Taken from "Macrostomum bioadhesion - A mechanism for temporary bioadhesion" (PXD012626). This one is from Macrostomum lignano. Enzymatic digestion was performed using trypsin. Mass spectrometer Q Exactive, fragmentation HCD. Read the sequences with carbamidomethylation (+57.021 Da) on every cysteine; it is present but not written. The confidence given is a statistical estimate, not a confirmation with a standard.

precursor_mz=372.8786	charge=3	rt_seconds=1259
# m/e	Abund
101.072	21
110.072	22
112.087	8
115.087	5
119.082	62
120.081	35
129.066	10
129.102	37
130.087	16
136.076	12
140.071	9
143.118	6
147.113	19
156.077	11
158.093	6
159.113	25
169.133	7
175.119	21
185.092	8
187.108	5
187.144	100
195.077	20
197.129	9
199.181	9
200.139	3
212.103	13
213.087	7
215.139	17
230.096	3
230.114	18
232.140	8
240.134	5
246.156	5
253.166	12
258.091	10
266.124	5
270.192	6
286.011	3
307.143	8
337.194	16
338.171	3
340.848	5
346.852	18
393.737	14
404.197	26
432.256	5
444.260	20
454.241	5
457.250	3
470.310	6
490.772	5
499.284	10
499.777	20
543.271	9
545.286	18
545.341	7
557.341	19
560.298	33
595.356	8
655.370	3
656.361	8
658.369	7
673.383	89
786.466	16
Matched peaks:
101.07	imm(Q)
112.09	imm(R-NH3)
129.10	y1-H2O
130.09	y1-NH3
147.11	y1
212.10	b2-H2O
213.09	b2-NH3
230.11	b2
307.14	y2
337.19	y5 2+
393.74	y6 2+
404.20	y3
444.26	y7 2+
499.28	y8-H2O 2+
499.78	y8-NH3 2+
543.27	y4-NH3
560.30	y4
656.36	y5-NH3
673.38	y5
786.47	y6
Shortlist:
1. TQTIIRPCK, near certain
Mods: only the fixed ones; Chemical formula: C47H85N15O14S; Theoretical neutral mass: 1115.6121 Da; Precursor error: +1.7 ppm; Share of listed intensity explained: 42%; Observed mass: 1115.614 Da